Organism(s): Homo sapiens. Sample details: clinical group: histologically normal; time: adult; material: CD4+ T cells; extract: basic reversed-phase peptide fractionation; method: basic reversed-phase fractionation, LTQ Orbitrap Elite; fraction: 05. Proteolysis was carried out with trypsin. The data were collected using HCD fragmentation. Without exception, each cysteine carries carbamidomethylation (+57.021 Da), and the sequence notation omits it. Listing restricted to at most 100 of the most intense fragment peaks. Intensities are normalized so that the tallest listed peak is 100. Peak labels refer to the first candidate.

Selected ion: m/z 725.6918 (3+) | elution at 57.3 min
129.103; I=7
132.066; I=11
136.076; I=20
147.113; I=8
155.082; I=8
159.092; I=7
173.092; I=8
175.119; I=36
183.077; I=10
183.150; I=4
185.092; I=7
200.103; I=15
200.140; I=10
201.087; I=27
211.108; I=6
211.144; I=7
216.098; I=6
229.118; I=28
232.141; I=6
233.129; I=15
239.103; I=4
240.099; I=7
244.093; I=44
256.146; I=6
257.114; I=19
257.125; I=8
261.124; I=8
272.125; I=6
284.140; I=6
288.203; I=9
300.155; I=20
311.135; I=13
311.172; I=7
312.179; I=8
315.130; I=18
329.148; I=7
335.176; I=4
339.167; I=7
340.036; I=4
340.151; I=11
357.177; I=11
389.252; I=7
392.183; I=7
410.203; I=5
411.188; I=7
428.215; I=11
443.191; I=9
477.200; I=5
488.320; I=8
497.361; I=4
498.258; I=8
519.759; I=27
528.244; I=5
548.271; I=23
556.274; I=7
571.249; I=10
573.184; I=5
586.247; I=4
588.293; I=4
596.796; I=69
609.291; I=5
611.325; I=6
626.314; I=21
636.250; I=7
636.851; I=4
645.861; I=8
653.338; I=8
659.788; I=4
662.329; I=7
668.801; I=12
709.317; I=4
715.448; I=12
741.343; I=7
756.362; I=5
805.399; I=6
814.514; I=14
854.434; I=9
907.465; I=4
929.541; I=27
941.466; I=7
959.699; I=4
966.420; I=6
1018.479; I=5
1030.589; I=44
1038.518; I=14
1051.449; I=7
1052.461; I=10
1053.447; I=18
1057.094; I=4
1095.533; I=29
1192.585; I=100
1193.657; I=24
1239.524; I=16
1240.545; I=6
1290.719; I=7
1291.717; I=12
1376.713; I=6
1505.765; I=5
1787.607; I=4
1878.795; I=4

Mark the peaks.
int(PG) (155.082), imm. W (159.092), int(EA-CO) (173.092), y1 (175.119), int(EA-H2O) (183.077), int(LP-CO) (183.150), int(PS) (185.092), int(AQ) (200.103), int(EA) (201.087), int(VE-H2O) (211.108), int(LP) (211.144), a2 (216.098), int(VE) (229.118), b2 (244.093), int(QQ) (257.125), int(VEA) (300.155), int(EAQ-H2O) (311.135), y2 (312.179), b3 (315.130), int(EAQ) (329.148), int(PGPS) (339.167), int(QVE) (357.177), int(QVEA) (428.215), b4 (443.191), y3 (498.258), y8^2 (519.759), y9^2 (548.271), b5 (571.249), y10^2 (596.796), y4-NH3 (609.291), y4 (626.314), y11^2 (653.338), y5 (741.343), y6 (854.434), y7 (941.466), y8 (1038.518), y9 (1095.533), y10 (1192.585), y12 (1376.713), y13 (1505.765)

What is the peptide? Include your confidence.
[Carbamyl]-AEAQQVEALPGPSLDQWHR [0.99]

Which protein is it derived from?
ADP-ribosylation factor-like protein 6-interacting protein 4 (ARL6IP4, Q66PJ3), residues 129 to 147.